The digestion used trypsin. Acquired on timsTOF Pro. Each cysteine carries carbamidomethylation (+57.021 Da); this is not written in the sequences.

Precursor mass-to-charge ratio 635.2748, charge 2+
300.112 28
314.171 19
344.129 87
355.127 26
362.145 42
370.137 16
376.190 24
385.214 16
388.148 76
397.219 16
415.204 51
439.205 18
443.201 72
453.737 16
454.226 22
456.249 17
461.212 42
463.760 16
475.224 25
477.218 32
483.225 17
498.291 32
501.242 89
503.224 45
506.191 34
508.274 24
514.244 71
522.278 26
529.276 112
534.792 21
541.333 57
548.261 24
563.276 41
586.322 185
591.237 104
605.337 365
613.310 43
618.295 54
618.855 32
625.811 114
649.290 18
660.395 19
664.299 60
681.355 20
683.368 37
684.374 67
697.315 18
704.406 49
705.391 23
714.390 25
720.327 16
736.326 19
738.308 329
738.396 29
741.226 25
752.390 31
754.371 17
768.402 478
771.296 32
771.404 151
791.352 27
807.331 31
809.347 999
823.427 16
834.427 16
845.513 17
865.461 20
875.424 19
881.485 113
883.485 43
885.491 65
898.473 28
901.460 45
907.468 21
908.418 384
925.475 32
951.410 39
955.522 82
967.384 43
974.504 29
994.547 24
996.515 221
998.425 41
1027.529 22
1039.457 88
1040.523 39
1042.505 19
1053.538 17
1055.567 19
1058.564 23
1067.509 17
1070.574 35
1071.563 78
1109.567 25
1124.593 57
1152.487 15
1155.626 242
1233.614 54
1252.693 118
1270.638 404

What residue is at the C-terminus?
R (arginine).

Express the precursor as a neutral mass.
Computed: 1268.535 Da. Method: (m/z − 1.00728) × 2.

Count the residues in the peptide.
Peptide length = 11 residues.

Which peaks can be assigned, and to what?
y5+ 591.237
y6+ 738.308
y7+ 809.347
y8+ 908.418
y9+ 1039.457
b3+ 362.145
b4+ 461.212
b3-H2O+ 344.129
b4-H2O+ 443.201
b5-H2O+ 514.244

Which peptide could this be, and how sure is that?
{"ETMVAFDGDER": "99%"}

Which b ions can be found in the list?
b3 and b4.

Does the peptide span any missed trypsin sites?
No.